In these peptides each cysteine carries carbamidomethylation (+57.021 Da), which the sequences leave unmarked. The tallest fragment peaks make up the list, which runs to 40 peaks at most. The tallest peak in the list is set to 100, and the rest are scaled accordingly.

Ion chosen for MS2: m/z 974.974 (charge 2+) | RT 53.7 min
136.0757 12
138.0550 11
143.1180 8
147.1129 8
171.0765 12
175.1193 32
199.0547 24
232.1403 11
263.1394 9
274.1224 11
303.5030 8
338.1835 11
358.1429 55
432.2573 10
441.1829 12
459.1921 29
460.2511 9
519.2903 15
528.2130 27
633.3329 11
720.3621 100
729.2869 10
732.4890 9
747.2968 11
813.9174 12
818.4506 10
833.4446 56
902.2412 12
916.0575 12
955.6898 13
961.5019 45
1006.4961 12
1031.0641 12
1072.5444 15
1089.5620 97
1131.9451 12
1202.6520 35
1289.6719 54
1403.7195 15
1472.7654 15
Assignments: y1 +R = 175.1193; y2 +G = 232.1403; y4 +SL = 432.2573; y5 +S = 519.2903; y6 +N = 633.3329; y7 +S = 720.3621; y8 +I = 833.4446; y9 +Q = 961.5019; y10 +Q = 1089.5620; y11 +I = 1202.6520; y12 +S = 1289.6719; y13 +N = 1403.7195; b3 +[-17.0265]-QVM[+15.9949] = 358.1429; b4 +T = 459.1921; b7 +SNS = 747.2968; y10-NH3 = 1072.5444; y14-H2O = 1472.7654; b4-H2O = 441.1829; b5-H2O = 528.2130; b7-H2O = 729.2869
Likeliest peptide: [-17.0265]-QVM[+15.9949]TSNSIQQISNSSLGR
P(correct): 0.99
Mods: cyclisation to pyroglutamate on the N-terminus and oxidation on M3
Theoretical neutral mass: 1947.9320 Da
Explained intensity: 74%
Bond coverage: 14 of 17
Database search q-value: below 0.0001
Taxon: Schistosoma mansoni
Precursor neutral mass: 1947.933 Da
Stretches of unproven order: Q1-M3, S15-L16

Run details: organism=Schistosoma mansoni. Sample details: material: esophageal fragment; time: adult, 45 days after mouse infection. Digestion enzyme: trypsin.